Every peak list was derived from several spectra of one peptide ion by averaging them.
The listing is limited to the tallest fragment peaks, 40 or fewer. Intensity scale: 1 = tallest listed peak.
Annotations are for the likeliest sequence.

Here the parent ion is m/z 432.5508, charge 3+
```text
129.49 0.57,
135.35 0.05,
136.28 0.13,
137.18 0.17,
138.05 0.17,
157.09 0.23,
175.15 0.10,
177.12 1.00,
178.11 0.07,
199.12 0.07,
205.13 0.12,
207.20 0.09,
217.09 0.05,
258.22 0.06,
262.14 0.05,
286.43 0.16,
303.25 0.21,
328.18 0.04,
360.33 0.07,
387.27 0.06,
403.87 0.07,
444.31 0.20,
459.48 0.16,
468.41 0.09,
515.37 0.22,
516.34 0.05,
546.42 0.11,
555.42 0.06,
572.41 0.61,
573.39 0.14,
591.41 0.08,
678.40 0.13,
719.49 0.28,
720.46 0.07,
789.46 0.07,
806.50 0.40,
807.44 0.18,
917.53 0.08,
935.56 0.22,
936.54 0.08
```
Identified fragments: a(2) (177.12), b(2) (205.13), y(4)^2 (258.22), b(3) (262.14), y(2) (303.25), y(6)^2 (360.33), y(7)^2 (403.87), y(8)-18^2 (459.48), y(8)^2 (468.41), y(4) (515.37), y(4) iso1 (516.34), y(10)^2 (546.42), y(5)-17 (555.42), y(5) (572.41), y(5) iso1 (573.39), y(6) (719.49), y(6) iso1 (720.46), y(7)-17 (789.46), y(7) (806.50), y(7) iso1 (807.44), y(8)-18 (917.53), y(8) (935.56), y(8) iso1 (936.54)
Suggested sequence: GFGVESFGPDRK
Certainty: high
Formula: C58H86N16O18; Intensity explained: 65%; Order not fixed by the main ion series: G1-F2, P9-D10, R11-K12

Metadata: Material from Zea mays was analysed. Acquired with HCD fragmentation. Fragment tolerance: 0.5 m/z.